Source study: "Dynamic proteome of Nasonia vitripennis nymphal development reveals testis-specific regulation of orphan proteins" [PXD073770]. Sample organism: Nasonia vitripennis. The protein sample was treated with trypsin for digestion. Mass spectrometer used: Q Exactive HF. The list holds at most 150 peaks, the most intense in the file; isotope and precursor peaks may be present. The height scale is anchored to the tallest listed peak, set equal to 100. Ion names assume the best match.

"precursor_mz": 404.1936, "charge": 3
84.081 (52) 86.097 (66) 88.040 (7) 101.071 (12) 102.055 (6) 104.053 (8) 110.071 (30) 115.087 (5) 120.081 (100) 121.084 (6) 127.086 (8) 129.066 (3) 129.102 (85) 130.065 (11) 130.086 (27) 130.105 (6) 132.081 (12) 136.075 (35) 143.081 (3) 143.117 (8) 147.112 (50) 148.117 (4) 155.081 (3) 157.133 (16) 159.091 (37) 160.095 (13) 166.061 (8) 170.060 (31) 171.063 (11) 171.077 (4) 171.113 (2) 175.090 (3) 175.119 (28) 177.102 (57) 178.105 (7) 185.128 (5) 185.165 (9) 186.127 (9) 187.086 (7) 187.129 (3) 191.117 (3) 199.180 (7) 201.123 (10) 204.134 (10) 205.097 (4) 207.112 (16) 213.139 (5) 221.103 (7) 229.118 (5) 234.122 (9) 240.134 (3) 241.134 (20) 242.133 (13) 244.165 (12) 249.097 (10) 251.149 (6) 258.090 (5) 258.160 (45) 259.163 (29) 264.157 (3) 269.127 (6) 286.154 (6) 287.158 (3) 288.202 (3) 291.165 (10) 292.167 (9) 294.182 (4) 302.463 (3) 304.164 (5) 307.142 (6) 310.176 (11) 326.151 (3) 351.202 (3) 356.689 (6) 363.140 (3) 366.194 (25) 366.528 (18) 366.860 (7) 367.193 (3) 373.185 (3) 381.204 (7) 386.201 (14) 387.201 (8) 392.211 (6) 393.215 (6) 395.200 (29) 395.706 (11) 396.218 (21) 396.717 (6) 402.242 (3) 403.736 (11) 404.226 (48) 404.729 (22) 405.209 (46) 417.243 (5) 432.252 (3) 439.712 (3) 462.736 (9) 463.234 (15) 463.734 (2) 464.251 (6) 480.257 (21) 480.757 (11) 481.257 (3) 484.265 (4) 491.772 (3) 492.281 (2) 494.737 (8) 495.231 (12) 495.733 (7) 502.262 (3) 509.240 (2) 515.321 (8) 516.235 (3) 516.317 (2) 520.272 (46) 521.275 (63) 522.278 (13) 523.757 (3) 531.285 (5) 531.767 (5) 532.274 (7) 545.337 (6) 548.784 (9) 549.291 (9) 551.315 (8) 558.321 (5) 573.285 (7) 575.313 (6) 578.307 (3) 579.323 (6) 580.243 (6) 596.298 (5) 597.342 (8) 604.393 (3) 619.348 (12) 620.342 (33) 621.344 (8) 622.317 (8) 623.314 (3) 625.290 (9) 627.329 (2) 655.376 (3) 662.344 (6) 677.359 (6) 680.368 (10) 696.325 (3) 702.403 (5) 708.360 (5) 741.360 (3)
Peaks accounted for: 147.112: y1 +K; 310.176: y2 +Y; 627.329: y5 +AM(ox)V; 741.360: y6 +N; 439.712: y7++ +H; 205.097: b2 +GF; 129.102: y1-H2O; 130.086: y1-NH3; 292.167: y2-H2O; 392.211: y3-NH3; 492.281: y4-CH4SO; 677.359: y6-CH4SO; 495.231: y8-NH3++; 187.086: b2-H2O; 177.102: a2; 84.081: imm. K-NH3; 101.071: imm. Q; 104.053: imm. M; 110.071: imm. H; 120.081: imm. F; 136.075: imm. Y; 121.084: imm. F iso1; 130.105: y1-H2O iso1; 148.117: y1 iso1; 178.105: a2 iso1; 495.733: y8-NH3++ iso1
Best candidate: GFQHNAM(ox)VYK
How sure: likely, 80%
Runners-up: anything else (long shot, 20%)
Measured neutral mass: 1209.559 Da